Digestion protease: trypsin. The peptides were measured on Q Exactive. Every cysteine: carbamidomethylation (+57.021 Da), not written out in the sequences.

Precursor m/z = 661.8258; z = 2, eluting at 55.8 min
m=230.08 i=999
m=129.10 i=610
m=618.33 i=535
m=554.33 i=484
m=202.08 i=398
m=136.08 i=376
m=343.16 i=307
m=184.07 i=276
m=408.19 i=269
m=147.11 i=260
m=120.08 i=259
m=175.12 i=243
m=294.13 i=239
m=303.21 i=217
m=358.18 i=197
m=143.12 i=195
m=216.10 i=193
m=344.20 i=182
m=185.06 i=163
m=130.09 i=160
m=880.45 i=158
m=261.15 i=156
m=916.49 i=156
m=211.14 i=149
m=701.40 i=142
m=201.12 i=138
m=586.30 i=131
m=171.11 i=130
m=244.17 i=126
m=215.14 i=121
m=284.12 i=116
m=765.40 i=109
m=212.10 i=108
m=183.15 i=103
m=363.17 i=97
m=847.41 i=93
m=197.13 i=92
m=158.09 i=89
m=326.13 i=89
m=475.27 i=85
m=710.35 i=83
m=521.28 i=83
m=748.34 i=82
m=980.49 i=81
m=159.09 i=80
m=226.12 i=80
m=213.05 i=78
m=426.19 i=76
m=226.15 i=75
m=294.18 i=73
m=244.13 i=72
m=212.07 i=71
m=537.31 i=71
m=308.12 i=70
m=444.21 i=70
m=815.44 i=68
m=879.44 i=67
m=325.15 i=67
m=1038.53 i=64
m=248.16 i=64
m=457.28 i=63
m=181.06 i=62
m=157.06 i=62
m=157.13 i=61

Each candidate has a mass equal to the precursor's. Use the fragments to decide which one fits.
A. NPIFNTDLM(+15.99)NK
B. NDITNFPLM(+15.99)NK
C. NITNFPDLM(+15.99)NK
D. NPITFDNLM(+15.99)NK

NDITNFPLM(+15.99)NK, labeled B. b and y ions matched in the spectrum: 7 for A, 11 for B, 4 for C and 5 for D.

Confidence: 0.99
Fragment assignments:
immonium F: 120.08
y1-18: 129.10
y1-17: 130.09
y1: 147.11
a2: 202.08
b2-18: 212.07
b2-17: 213.05
b2: 230.08
y2-17: 244.13
y2: 261.15
b3-18: 325.15
b3-17: 326.13
b3: 343.16
y3-64: 344.20
int(PLM(+15.99)): 358.18
int(TNF): 363.17
y3: 408.19
b4-18: 426.19
b4: 444.21
y4-64: 457.28
y4: 521.28
y5-64: 554.33
y5: 618.33
y6-64: 701.40
y6: 765.40
y7-64: 815.44
y7: 879.44
y8-64: 916.49
y8: 980.49